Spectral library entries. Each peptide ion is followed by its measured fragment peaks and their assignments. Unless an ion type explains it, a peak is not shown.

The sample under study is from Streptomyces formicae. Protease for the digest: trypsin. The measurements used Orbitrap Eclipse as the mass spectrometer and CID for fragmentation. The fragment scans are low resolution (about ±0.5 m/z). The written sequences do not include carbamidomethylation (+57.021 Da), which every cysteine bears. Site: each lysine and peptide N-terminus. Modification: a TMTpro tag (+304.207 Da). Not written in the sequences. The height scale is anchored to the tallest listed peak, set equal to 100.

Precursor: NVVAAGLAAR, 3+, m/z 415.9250
MZ:246.12 | height:14 | id:y(2)
MZ:279.64 | height:7 | id:y(6)²⁺
MZ:309.21 | height:59 | id:b(3)²⁺
MZ:315.15 | height:24 | id:y(7)²⁺
MZ:317.20 | height:23 | id:y(3)
MZ:344.73 | height:75 | id:b(4)²⁺
MZ:364.71 | height:4 | id:y(8)²⁺
MZ:380.21 | height:100 | id:b(5)²⁺
MZ:408.75 | height:8 | id:b(6)²⁺
MZ:430.30 | height:16 | id:y(4)
MZ:431.31 | height:4 | id:y(4) isotope
MZ:465.29 | height:28 | id:b(7)²⁺
MZ:487.27 | height:65 | id:y(5)
MZ:488.22 | height:14 | id:y(5) isotope
MZ:500.79 | height:25 | id:b(8)²⁺
MZ:518.30 | height:41 | id:b(2)
MZ:519.27 | height:6 | id:b(2) isotope
MZ:558.33 | height:22 | id:y(6)
MZ:559.28 | height:5 | id:y(6) isotope
MZ:617.41 | height:20 | id:b(3)
MZ:618.36 | height:4 | id:b(3) isotope
MZ:629.44 | height:51 | id:y(7)
MZ:630.38 | height:13 | id:y(7) isotope
MZ:688.41 | height:12 | id:b(4)
MZ:689.51 | height:3 | id:b(4) isotope
MZ:816.48 | height:5 | id:b(6)
Confidence: 99%

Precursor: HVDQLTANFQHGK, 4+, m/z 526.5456
MZ:323.23 | height:23 | id:y(3)²⁺
MZ:328.63 | height:66 | id:b(3)²⁺
MZ:392.71 | height:73 | id:b(4)²⁺
MZ:442.29 | height:45 | id:b(1)
MZ:449.25 | height:32 | id:b(5)²⁺
MZ:460.70 | height:7 | id:y(5)²⁺
MZ:499.70 | height:8 | id:b(6)²⁺
MZ:508.34 | height:25 | id:y(2)
MZ:517.74 | height:56 | id:y(6)²⁺
MZ:553.32 | height:31 | id:y(7)²⁺
MZ:592.25 | height:9 | id:b(8)²⁺
MZ:603.83 | height:100 | id:y(8)²⁺
MZ:645.43 | height:12 | id:y(3)
MZ:656.40 | height:14 | id:b(3)
MZ:660.33 | height:40 | id:y(9)²⁺
MZ:724.36 | height:23 | id:y(10)²⁺
MZ:729.98 | height:9 | id:b(10)²⁺
MZ:781.94 | height:22 | id:y(11)²⁺
Confidence: 99%